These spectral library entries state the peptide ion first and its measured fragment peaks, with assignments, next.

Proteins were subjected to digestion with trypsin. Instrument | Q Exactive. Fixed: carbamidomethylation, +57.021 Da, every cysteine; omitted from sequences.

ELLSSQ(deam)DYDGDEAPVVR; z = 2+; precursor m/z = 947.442
136.076	22	immonium Y
147.112	10	?
175.119	45	y1
197.128	19	int PV
201.123	19	int LS
215.138	84	a2
225.122	12	b2-H2O
243.133	100	b2
245.077	21	int Q(deam)D
302.765	21	?
338.208	11	b3-H2O
470.307	73	y4
541.343	37	y5
601.333	12	?
670.387	42	y6
842.434	84	y8
957.458	69	y9
1120.524	61	y10
1235.549	87	y11
1364.598	32	y12
1451.623	38	y13
1538.654	73	y14
1539.678	5	?
Match confidence: very high